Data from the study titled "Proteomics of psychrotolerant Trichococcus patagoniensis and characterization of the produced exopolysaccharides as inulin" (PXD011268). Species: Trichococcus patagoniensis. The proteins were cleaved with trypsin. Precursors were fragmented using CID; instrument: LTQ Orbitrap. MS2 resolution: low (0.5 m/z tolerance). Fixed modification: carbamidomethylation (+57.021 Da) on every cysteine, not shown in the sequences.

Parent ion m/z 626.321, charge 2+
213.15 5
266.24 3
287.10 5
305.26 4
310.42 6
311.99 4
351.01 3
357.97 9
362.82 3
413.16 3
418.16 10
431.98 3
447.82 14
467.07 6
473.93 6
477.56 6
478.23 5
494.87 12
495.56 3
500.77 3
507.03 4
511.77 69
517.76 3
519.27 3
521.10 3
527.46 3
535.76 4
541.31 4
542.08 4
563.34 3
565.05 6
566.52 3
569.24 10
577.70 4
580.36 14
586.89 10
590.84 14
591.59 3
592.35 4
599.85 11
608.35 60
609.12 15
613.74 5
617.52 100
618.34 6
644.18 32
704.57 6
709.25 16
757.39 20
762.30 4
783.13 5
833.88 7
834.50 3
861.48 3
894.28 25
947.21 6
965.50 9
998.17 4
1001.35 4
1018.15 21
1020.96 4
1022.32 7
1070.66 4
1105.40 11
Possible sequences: {"NDGAHLPELASK": "99%"}
PTMs: none; Theoretical neutral mass: 1250.6255 Da; Share of listed intensity explained: 64%; Organism: Trichococcus patagoniensis; Precursor neutral mass: 1250.627 Da; Stretches of unproven order: P7-E8
Peak identities: p-H2O(2+) 617.52, y10(2+) 511.77, b6 608.35, y6 644.18, y8 894.28, b10 1018.15, y7 757.39, y8(2+) 447.82, b5 494.87, b11 1105.40, y11(2+) 569.24, y4 418.16, y9 965.50, b4 357.97, y10 1022.32, b9 947.21, a5 467.07, b10-NH3 1001.35